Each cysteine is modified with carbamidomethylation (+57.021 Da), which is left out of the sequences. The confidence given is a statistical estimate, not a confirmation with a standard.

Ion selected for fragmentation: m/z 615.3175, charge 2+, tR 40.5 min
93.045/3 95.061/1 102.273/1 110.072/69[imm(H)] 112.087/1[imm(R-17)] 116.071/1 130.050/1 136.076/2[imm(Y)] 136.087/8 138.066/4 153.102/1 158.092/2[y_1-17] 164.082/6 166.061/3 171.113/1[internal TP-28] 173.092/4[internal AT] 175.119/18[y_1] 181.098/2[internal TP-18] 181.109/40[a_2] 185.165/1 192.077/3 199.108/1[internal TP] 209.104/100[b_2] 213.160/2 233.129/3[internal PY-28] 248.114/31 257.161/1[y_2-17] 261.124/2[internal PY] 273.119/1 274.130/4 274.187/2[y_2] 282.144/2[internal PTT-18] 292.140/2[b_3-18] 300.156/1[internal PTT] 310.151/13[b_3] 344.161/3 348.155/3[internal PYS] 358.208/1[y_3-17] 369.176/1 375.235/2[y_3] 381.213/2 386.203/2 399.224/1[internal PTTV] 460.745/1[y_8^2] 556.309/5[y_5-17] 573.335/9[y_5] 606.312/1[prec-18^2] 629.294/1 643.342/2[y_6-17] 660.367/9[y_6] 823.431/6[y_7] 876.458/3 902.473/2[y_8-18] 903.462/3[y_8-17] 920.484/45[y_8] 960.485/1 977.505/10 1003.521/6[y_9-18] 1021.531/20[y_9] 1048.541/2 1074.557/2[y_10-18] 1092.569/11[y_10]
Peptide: HATPYSPTTVR, firm, 99%
PTMs: none | Formula: C54H84N16O17 | Calculated mass: 1228.6200 Da | Error: +0.3 ppm | Explained intensity: 80% | Cleavages seen: 9 of 10 | Precursor neutral mass: 1228.620 Da | Residues the ladder does not order: P7-T8

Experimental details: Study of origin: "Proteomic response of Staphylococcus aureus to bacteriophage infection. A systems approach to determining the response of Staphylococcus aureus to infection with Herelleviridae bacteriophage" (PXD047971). Derived from Staphylococcus aureus. The sample: strain: SA191REV (sequence type 239); material: cells; medium: LB. The sample was digested using trypsin. Acquired on Q Exactive HF.